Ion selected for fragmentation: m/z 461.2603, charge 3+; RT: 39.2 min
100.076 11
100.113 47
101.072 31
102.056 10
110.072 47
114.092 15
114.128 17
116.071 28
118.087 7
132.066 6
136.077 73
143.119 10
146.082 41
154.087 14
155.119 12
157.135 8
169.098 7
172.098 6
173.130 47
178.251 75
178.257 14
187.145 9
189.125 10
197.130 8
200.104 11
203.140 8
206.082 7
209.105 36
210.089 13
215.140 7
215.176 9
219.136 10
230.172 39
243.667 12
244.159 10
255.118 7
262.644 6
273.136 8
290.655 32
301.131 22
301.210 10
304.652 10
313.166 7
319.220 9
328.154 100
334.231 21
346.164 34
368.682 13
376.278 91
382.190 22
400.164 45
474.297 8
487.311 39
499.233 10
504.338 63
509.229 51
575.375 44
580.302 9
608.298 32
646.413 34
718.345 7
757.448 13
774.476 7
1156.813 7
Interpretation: HAHYVQAAQK(tmt)
Estimated confidence: 99%
Runners-up: -
Precursor mass error: +9.1 ppm | Explained intensity: 56% | Backbone bonds with an ion: 8 of 9 | Taxon: Desulfitobacterium hafniense | Order not shown by the fragments: H1-A2
Interpreted peaks: 101.072 [Q immonium], 110.072 [H immonium], 136.077 [Y immonium], 200.104 [QA internal], 209.105 [b2], 230.172 [cleaved tag], 244.159 [y2-17(2+)], 255.118 [b4(2+)], 273.136 [HY-28 internal], 301.131 [HY internal], 304.652 [b5(2+)], 328.154 [b3-18], 346.164 [b3], 368.682 [b6(2+)], 376.278 [y1], 487.311 [y2-17], 504.338 [y2], 509.229 [b4], 575.375 [y3], 580.302 [a5], 608.298 [b5], 646.413 [y4], 718.345 [b6-18], 757.448 [y5-17], 774.476 [y5]

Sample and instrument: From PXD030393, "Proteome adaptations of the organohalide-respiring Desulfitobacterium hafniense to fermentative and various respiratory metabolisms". The sample analysed here came from Desulfitobacterium hafniense DCB-2. Desulfitobacterium hafniense strain DCB-2 was grown in six conditions (pyruvate fermentation and five respiratory combinations of electron donors: pyruvate, lactate, H2; and acceptors: fumarate, the organohalide 3-chloro-4-hydroxyphenylacetate) to identify proteins linked to each energy metabolism. Triplicate cultures (18 samples) were split over two TMT10plex sets with a pooled bridge channel, each set fractionated into 12 OFF-Gel fractions. Experimental condition: strain: DCB-2; material: cells; extract: OFF-Gel peptide fraction; fraction: 11. Protein digestion was performed with trypsin. MS/MS on Orbitrap Fusion Lumos, fragmentation by HCD.